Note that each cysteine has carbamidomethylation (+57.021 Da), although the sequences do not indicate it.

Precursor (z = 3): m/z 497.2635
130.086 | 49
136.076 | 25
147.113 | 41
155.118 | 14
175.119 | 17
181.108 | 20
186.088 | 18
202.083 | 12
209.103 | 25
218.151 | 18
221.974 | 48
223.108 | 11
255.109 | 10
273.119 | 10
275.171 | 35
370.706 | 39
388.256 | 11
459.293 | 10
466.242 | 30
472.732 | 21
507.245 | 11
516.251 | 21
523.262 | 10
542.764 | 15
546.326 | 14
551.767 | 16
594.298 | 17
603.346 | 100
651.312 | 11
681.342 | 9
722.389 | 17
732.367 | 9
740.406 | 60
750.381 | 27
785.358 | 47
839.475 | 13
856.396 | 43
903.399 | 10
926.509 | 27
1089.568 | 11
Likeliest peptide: KANSYSVHGSALGAK 99%
Monoisotopic mass: 1488.7685 Da
Mass error: +0.1 ppm
Bond coverage: 12 of 14
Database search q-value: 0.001
Specificity: one end was not made by the enzyme
Order taken from the database: A2-S4
Fragment assignments:
mz,ion
130.09,y1-NH3+
136.08,imm(Y)
147.11,y1+
186.09,internal AN
202.08,internal NS
218.15,y2+
255.11,internal ANS-H2O
273.12,internal ANS
275.17,y3+
370.71,y8++
388.26,y4+
459.29,y5+
472.73,b9++
507.25,b10-H2O++
516.25,b10++
542.76,b11-H2O++
546.33,y6+
551.77,b11++
603.35,y7+
651.31,b6+
681.34,y14++
722.39,y8-H2O+
732.37,b7-H2O+
740.41,y8+
750.38,b7+
839.48,y9+
926.51,y10+
1089.57,y11+

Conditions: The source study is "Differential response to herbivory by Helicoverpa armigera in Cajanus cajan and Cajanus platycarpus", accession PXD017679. The sample material stems from Cajanus cajan. The sample: material: leaf. Peptides were generated by digestion with trypsin. Tandem mass spectra were obtained on Q Exactive HF.